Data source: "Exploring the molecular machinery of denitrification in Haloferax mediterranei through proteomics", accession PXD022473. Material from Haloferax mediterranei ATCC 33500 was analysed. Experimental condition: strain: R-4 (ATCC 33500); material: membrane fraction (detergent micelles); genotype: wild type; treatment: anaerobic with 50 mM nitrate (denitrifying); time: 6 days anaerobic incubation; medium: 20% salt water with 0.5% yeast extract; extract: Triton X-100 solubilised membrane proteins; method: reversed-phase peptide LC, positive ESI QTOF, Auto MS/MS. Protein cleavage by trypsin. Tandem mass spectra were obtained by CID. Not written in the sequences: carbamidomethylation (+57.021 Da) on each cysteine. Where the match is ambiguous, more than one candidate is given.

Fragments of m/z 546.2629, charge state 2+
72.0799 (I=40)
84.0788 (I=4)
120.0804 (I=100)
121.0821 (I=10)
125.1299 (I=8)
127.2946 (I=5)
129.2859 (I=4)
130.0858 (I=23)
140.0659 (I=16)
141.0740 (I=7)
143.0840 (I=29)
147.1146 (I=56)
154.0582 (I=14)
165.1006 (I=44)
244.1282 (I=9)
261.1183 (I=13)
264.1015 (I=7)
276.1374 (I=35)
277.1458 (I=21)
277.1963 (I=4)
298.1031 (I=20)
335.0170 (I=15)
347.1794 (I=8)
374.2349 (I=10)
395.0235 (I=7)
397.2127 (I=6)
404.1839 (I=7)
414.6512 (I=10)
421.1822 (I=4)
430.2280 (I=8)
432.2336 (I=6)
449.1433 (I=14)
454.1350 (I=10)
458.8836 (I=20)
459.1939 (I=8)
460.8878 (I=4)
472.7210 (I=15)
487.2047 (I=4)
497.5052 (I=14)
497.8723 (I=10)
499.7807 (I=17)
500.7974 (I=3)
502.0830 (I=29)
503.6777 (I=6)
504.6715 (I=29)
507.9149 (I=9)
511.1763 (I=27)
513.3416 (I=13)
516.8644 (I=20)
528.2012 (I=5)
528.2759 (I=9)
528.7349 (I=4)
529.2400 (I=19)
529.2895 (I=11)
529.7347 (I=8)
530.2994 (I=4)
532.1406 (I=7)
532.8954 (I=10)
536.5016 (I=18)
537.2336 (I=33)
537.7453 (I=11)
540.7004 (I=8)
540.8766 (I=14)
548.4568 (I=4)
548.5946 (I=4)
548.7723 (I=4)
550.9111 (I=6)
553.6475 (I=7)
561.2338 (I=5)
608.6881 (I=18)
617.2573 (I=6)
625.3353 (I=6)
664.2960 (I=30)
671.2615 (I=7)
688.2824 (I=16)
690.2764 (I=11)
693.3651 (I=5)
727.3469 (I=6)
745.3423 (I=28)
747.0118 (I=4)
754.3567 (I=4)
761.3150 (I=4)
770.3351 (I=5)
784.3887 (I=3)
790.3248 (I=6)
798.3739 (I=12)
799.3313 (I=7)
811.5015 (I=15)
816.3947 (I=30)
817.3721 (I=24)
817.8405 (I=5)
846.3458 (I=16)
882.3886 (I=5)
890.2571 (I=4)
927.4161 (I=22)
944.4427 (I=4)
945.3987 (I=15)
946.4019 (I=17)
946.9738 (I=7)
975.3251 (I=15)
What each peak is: 147.1146 (y1); 374.2349 (y4); 745.3423 (y7); 816.3947 (y8); 944.4427 (y9); 472.7210 (y9^2); 276.1374 (b2); 846.3458 (b8); 945.3987 (b9); 130.0858 (y1-NH3); 727.3469 (y7-H2O); 798.3739 (y8-H2O); 927.4161 (y9-NH3); 537.7453 (precursor-NH3^2); 72.0799 (imm. V); 120.0804 (imm. F); 121.0821 (imm. F+i); 946.4019 (b9+i)
Plausible peptides: {"FQAGYEAGVK with a sodium ion in place of a proton (+21.982 Da); the site is not settled": "high"}
Protein match: ABC transporter (HFX_1477, I3R4M5); Position in protein: 210-219